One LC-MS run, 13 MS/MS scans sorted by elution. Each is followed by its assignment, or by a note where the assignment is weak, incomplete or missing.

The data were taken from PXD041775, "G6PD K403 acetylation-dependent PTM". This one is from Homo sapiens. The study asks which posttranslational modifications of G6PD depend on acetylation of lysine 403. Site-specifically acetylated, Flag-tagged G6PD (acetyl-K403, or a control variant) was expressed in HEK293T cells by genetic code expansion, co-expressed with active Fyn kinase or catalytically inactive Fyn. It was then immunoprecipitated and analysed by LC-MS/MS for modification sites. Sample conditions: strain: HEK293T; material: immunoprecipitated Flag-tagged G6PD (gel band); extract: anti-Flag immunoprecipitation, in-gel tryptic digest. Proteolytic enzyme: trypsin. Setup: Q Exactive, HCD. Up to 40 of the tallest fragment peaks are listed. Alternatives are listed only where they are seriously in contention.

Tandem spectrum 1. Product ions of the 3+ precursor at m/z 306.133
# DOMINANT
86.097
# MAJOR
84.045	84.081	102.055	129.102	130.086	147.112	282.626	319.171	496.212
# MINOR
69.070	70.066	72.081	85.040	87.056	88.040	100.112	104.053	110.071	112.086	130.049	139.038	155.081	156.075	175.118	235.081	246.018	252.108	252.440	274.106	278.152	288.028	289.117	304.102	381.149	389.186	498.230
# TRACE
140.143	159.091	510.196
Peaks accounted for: 147.112 = y1 +K, 278.152 = y2 +M, 252.108 = b2 +NH, 381.149 = b3 +E, 510.196 = b4 +E, 129.102 = y1-H2O, 130.086 = y1-NH3, 389.186 = y3-H2O, 235.081 = b2-NH3, 87.056 = a1, 84.045 = immonium E-H2O, 84.081 = immonium K-NH3, 102.055 = immonium E, 104.053 = immonium M, 110.071 = immonium H
Peptide call: NHEEEMK - 0.98
Molecular formula: C36H57N11O15S | Precursor neutral mass: 915.377 Da

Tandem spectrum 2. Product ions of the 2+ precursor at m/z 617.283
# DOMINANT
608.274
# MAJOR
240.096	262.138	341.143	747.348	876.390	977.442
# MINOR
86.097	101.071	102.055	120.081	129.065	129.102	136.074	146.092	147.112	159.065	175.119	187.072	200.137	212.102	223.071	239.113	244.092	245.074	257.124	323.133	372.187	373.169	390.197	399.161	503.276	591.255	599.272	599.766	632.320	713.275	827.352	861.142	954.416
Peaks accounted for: 147.112 = y1 +K, 262.138 = y2 +D, 390.197 = y3 +Q, 503.276 = y4 +L, 632.320 = y5 +E, 747.348 = y6 +D, 876.390 = y7 +E, 977.442 = y8 +T, 257.124 = b2 +QQ, 129.102 = y1-H2O, 372.187 = y3-H2O, 373.169 = y3-NH3, 239.113 = b2-H2O, 240.096 = b2-NH3, 341.143 = b3-NH3, 713.275 = b6-H2O, 954.416 = b8-H2O, 101.071 = a1, 608.274 = parent-H2O++, 244.092 = int. QD, 245.074 = int. ED, 86.097 = immonium L/I, 102.055 = immonium E
Peptide call: QQTEDELQDK - 0.99
Molecular formula: C49H80N14O23 | Species: Bos taurus | Precursor neutral mass: 1232.551 Da | Cleavage: one end was not made by the enzyme

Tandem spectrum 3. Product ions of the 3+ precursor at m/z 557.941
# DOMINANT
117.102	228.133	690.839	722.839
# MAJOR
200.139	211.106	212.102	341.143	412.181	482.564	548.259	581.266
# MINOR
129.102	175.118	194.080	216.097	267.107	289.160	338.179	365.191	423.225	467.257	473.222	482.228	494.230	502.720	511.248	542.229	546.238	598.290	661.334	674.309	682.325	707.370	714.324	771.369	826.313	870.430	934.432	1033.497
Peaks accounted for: 542.229 = y4, 771.369 = y6 +TK, 934.432 = y7 +Y, 1033.497 = y8 +V, 674.309 = y11++ +NEA, 722.839 = y12++ +P, 482.228 = y12+++, 228.133 = b2 +VQ, 129.102 = y1-H2O, 714.324 = y12-NH3++, 211.106 = b2-NH3, 200.139 = a2, 341.143 = int. PNE, 412.181 = int. PNEA, 511.248 = int. PNEAV, 482.564 = y12+++ isotope
Peptide call: VQPNEAVYTKMM(diox)TK - 0.25; alternatively VQPNEAVYTKM(diox)MTK - 0.15
Precursor neutral mass: 1670.801 Da

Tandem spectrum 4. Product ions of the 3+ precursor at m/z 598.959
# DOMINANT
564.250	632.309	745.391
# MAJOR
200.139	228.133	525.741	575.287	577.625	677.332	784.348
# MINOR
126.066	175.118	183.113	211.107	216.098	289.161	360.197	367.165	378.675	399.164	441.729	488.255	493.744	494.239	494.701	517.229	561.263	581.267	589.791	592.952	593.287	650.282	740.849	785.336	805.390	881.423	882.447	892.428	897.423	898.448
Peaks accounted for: 175.118 = y1 +R, 289.161 = y2 +N, 360.197 = y3 +A, 488.255 = y4 +Q, 575.287 = y5 +S, 632.309 = y6 +G, 745.391 = y7 +L, 898.448 = y8 +H(ox), 740.849 = y13++, 494.239 = y13+++, 561.263 = y15+++ +NS, 228.133 = b2 +LN, 897.423 = b8, 525.741 = b9++ +H(ox), 881.423 = y8-NH3, 211.107 = b2-NH3, 517.229 = b9-NH3++, 200.139 = a2, 577.625 = parent-CH4SO+++, 592.952 = parent-H2O+++, 593.287 = parent-NH3+++, 216.098 = int. SQ
Peptide call: LNSHM(ox)NALH(ox)LGSQANR - 0.65; alternatively LNSH(ox)M(ox)NALHLGSQANR - 0.05
Precursor neutral mass: 1793.855 Da

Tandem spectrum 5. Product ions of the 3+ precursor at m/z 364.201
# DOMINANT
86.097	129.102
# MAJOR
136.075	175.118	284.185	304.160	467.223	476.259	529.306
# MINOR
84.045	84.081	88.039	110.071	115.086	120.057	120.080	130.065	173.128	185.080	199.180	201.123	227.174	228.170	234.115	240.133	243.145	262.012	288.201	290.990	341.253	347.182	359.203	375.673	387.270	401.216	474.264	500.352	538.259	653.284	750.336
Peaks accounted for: 175.118 = y1 +R, 304.160 = y2 +E, 467.223 = y3 +Y, 234.115 = y3++, 538.259 = y4 +A, 653.284 = y5 +D, 750.336 = y6 +P, 375.673 = y6++, 228.170 = b2 +VK, 341.253 = b3 +L, 84.045 = immonium E-H2O, 84.081 = immonium K-NH3, 86.097 = immonium L/I, 88.039 = immonium D, 136.075 = immonium Y
Peptide call: VKLPDAYER - 0.99
Molecular formula: C49H79N13O15 | Species: Homo sapiens | Precursor neutral mass: 1089.581 Da | Cleavage: one end was not made by the enzyme

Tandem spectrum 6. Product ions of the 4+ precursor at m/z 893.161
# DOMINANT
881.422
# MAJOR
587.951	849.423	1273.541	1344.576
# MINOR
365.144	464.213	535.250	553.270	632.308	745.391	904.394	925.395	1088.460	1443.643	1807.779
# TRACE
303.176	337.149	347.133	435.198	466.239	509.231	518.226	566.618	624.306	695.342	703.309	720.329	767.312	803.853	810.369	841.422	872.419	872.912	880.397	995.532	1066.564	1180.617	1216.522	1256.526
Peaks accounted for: 632.308 = y6, 745.391 = y7 +L, 995.532 = y9 +LH, 1066.564 = y10 +A, 1180.617 = y11 +N, 365.144 = b3 +NSY, 464.213 = b4 +V, 535.250 = b5 +A, 720.329 = b7 +GQ, 881.422 = y16-H2O++, 347.133 = b3-H2O, 518.226 = b5-NH3, 703.309 = b7-NH3, 337.149 = a3
Peptide call: NSYVAGQYDDAASYQRLN(deam)SHM(ox)NALHLGSQANR picked at isotope +1 - 0.60; alternatively NSYVAGQYDDAASYQ(deam)RLNSHM(ox)NALHLGSQANR picked at isotope +1 - 0.15; alternatively NSYVAGQYDDAASYQRLNSHM(ox)NALHLGSQANR picked at isotope +2 - 0.05; alternatively NSYVAGQYDDAASYQRLNSHM(ox)N(deam)ALHLGSQANR picked at isotope +1 - 0.05
Species: Homo sapiens | Precursor neutral mass: 3568.615 Da (M+1 peak)

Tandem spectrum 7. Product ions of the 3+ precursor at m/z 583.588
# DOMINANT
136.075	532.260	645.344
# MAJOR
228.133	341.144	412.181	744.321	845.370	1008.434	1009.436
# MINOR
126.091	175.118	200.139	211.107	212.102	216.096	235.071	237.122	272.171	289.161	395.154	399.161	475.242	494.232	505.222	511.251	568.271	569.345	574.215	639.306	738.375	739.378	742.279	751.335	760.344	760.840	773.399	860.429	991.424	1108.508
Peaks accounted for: 175.118 = y1 +R, 289.161 = y2 +N, 475.242 = y3 +W, 532.260 = y4 +G, 645.344 = y5 +I, 773.399 = y6 +Q, 860.429 = y7 +S, 742.279 = b6, 211.107 = b2-H2O
Peptide call: N(deam)IHESC(cam)M(ox)SQIGWNR - 0.30; alternatively NIHESC(cam)M(ox)SQIGWNR picked at isotope +1 - 0.20
Precursor neutral mass: 1747.742 Da

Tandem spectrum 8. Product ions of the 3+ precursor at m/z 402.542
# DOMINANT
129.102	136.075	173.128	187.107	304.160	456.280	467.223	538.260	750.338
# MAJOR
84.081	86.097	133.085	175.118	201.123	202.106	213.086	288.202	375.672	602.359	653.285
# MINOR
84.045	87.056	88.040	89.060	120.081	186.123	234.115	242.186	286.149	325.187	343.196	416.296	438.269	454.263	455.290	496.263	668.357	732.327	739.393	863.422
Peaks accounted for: 175.118 = y1 +R, 304.160 = y2 +E, 467.223 = y3 +Y, 234.115 = y3++, 538.260 = y4 +A, 653.285 = y5 +D, 750.338 = y6 +P, 375.672 = y6++, 863.422 = y7 +L, 496.263 = y8++ +K, 343.196 = b3 +N(deam)VK, 456.280 = b4 +L, 668.357 = b6 +PD, 739.393 = b7 +A, 286.149 = y2-H2O, 732.327 = y6-H2O, 325.187 = b3-H2O, 438.269 = b4-H2O, 88.040 = a1, 187.107 = a2, 213.086 = int. PD, 242.186 = int. KL, 454.263 = int. KLPD, 84.045 = immonium E-H2O, 84.081 = immonium K-NH3, 86.097 = immonium L/I, 136.075 = immonium Y
Peptide call: N(deam)VKLPDAYER - 0.98
Molecular formula: C53H84N14O18 | Species: Homo sapiens | Precursor neutral mass: 1204.604 Da

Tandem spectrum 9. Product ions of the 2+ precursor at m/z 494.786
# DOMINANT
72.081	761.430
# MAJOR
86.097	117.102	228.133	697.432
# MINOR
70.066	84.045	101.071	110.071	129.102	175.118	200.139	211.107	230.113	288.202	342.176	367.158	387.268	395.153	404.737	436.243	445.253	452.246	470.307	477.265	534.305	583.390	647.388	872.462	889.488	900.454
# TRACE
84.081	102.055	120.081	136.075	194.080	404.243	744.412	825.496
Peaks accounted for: 175.118 = y1 +R, 288.202 = y2 +L, 387.268 = y3 +V, 534.305 = y4 +M(ox), 647.388 = y5 +L, 761.430 = y6 +N, 889.488 = y7 +Q, 445.253 = y7++, 228.133 = b2 +VQ, 342.176 = b3 +N, 470.307 = y4-CH4SO, 583.390 = y5-CH4SO, 697.432 = y6-CH4SO, 825.496 = y7-CH4SO, 872.462 = y7-NH3, 211.107 = b2-NH3, 200.139 = a2, 72.081 = immonium V, 84.045 = immonium Q-NH3, 86.097 = immonium L/I, 101.071 = immonium Q
Peptide call: VQNLM(ox)VLR - 0.90
Molecular formula: C42H77N13O12S | Species: Homo sapiens | Precursor neutral mass: 987.557 Da | Cleavage: one end was not made by the enzyme

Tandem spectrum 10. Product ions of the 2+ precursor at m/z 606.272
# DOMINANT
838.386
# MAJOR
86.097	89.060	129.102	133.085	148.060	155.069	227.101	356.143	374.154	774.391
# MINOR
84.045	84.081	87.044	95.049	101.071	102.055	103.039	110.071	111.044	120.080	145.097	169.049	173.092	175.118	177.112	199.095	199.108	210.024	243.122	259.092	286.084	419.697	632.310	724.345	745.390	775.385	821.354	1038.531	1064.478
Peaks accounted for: 148.060 = y1 +E, 374.154 = y3 +PE, 724.345 = b6, 838.386 = b7 +N, 419.697 = b7++, 1064.478 = b9 +PE, 259.092 = y2-H2O, 356.143 = y3-H2O, 821.354 = b7-NH3, 84.045 = immonium E-H2O, 84.081 = immonium K-NH3, 102.055 = immonium E, 120.080 = immonium F
Peptide call: KP(ox)GMFFNPEE - 0.35; alternatively KPGM(ox)FFNPEE - 0.15
Precursor neutral mass: 1210.529 Da

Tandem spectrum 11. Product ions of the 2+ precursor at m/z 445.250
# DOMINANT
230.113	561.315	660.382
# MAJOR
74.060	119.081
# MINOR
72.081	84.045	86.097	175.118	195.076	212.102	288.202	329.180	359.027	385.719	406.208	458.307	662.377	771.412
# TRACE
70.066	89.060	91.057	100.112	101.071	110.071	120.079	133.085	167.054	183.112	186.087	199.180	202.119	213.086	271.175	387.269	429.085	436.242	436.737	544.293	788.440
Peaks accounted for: 175.118 = y1 +R, 288.202 = y2 +L, 458.307 = y4 +GI, 561.315 = y5 +C, 660.382 = y6 +V, 788.440 = y7 +Q, 230.113 = b2 +TQ, 329.180 = b3 +V, 271.175 = y2-NH3, 544.293 = y5-NH3, 771.412 = y7-NH3, 212.102 = b2-H2O, 213.086 = b2-NH3, 74.060 = a1, 202.119 = a2, 436.242 = parent-H2O++, 436.737 = parent-NH3++, 72.081 = immonium V, 84.045 = immonium Q-NH3, 86.097 = immonium L/I, 101.071 = immonium Q
Peptide call: TQVCGILR - 0.99
Molecular formula: C37H68N12O11S | Species: Homo sapiens | Precursor neutral mass: 888.485 Da

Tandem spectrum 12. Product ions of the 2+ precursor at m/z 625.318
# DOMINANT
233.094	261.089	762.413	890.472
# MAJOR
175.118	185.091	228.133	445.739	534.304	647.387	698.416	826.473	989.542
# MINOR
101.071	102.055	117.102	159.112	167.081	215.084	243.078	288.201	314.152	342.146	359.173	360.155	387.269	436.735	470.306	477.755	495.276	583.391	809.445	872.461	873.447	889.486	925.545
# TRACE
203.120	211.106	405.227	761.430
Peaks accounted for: 175.118 = y1 +R, 288.201 = y2 +L, 387.269 = y3 +V, 534.304 = y4 +M(ox), 647.387 = y5 +L, 762.413 = y6 +N(deam), 890.472 = y7 +Q, 445.739 = y7++, 989.542 = y8 +V, 495.276 = y8++, 261.089 = b2 +EM, 360.155 = b3 +V, 470.306 = y4-CH4SO, 583.391 = y5-CH4SO, 698.416 = y6-CH4SO, 826.473 = y7-CH4SO, 873.447 = y7-NH3, 925.545 = y8-CH4SO, 243.078 = b2-H2O, 342.146 = b3-H2O, 102.055 = a1, 233.094 = a2, 228.133 = int. VQ, 359.173 = int. MVQ, 101.071 = immonium Q
Peptide call: EMVQN(deam)LM(ox)VLR - 0.95
Molecular formula: C52H92N14O17S2 | Species: Homo sapiens | Precursor neutral mass: 1248.621 Da

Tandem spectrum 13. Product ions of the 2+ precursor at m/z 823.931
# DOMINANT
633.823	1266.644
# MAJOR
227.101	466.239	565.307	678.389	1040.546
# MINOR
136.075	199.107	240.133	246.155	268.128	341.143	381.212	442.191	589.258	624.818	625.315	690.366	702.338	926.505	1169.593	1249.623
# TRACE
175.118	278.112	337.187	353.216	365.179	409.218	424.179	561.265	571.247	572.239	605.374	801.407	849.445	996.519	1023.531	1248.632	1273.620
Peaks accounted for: 175.118 = y1 +R, 246.155 = y2 +A, 409.218 = y3 +Y, 466.239 = y4 +G, 565.307 = y5 +V, 678.389 = y6 +I, 926.505 = y8 +TF, 1040.546 = y9 +N, 1169.593 = y10 +E, 1266.644 = y11 +P, 633.823 = y11++, 690.366 = y12++ +L, 268.128 = b3 +D(-h2o)GL, 381.212 = b4 +L, 1248.632 = y11-H2O, 1249.623 = y11-NH3, 624.818 = y11-H2O++, 625.315 = y11-NH3++, 240.133 = a3, 353.216 = a4, 199.107 = int. PE-CO, 227.101 = int. PE, 341.143 = int. PEN, 442.191 = int. PENT, 589.258 = int. PENTF, 702.338 = int. PENTFI, 136.075 = immonium Y
Peptide call: D(-h2o)GLLPENTFIVGYAR - 0.85
Molecular formula: C76H115N19O22 | Species: Homo sapiens | Precursor neutral mass: 1645.847 Da